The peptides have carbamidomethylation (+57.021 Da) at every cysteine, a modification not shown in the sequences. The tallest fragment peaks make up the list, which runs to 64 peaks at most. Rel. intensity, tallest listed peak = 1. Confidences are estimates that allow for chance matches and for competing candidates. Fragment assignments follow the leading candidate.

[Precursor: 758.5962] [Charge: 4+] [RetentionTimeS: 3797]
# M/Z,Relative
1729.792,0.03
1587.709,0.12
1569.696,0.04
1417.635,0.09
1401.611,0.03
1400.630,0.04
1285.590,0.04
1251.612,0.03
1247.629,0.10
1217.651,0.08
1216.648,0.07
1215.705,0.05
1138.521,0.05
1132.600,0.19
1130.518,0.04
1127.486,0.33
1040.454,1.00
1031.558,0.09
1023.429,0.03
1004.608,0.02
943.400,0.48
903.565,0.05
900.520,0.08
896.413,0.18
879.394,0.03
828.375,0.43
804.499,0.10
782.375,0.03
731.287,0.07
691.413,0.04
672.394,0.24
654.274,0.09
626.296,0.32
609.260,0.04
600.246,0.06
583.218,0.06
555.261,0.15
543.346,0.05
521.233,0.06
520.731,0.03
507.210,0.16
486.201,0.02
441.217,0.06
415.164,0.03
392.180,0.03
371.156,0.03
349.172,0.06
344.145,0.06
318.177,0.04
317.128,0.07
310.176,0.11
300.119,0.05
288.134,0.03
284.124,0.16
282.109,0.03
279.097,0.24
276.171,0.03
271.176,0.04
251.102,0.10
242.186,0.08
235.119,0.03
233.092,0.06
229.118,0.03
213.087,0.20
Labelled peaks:
310.176: y_2 +YK
441.217: y_3 +M
555.261: y_4 +N
626.296: y_5 +A
828.375: y_7 +AM
943.400: y_8 +D
1040.454: y_9 +P
520.731: y_9^2+
1127.486: y_10 +S
279.097: b_2 +YD
392.180: b_3 +L
507.210: b_4 +D
654.274: b_5 +F
782.375: b_6 +K
896.413: b_7 +N
1130.518: b_9 +PH
1417.635: b_12 +SAE
1023.429: y_9-NH3
879.394: b_7-NH3
1587.709: b_14-H2O
251.102: a_2
213.087: int PD
229.118: int DL
235.119: int PH
276.171: int FK
282.109: int SPD-H2O
284.124: int PDA
288.134: int TW
300.119: int SPD
317.128: int MAN
344.145: int DLD
371.156: int SPDA
415.164: int PDAM
486.201: int PDAMA
600.246: int PDAMAN
609.260: int PHSAES
Candidate: YDLDFKNPHSAESTWLSPDAMANMYK
Probability: 99%
Modifications: none
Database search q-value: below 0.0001

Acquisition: Source species: Schistosoma mansoni. Recorded for this sample: material: esophageal fragment; time: adult, 45 days after mouse infection. Digest: trypsin.